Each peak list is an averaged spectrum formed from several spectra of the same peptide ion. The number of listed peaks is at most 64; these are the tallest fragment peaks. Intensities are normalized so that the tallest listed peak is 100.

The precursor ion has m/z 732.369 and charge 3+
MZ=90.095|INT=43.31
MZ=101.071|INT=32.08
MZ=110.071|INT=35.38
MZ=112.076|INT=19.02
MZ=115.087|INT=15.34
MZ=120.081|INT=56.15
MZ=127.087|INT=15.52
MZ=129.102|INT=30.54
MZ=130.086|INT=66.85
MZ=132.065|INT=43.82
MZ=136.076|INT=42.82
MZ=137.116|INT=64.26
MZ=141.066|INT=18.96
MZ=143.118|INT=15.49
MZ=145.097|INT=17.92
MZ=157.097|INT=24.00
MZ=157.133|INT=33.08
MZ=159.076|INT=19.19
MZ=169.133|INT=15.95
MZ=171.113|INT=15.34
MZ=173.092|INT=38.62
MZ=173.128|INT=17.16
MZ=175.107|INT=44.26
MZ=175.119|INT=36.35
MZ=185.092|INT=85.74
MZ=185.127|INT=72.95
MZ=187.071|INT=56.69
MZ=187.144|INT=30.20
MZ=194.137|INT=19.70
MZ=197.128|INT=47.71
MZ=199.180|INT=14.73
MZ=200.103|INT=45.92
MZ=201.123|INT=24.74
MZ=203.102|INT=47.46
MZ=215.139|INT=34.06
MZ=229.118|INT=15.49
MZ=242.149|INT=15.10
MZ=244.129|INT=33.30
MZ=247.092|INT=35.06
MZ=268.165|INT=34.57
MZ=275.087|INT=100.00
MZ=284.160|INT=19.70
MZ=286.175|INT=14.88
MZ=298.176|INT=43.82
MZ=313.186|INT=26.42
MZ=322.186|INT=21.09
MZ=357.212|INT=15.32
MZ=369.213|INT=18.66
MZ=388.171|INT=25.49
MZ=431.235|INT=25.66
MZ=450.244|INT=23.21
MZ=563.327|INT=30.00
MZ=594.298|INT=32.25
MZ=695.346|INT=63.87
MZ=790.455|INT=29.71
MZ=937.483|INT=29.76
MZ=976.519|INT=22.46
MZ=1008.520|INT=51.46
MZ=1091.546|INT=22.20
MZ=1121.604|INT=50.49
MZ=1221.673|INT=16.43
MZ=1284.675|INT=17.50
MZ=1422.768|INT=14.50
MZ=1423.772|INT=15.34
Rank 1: [+58.0055]-TDIAQLLGK[+58.0055]DADNLLQHR[+58.0055]
Conf.: low
Other contenders: LGAEVGYSRARVM[+15.9949]NGGVDAEK (very low)
Ion assignments under the best match: 101.071 (imm(Q)), 110.071 (imm(H)), 132.065 (a1), 247.092 (a2), 275.087 (b2), 388.171 (b3), 594.298 (y4-NH3)

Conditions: The analysed material came from Escherichia coli. Ion dissociation was performed by HCD.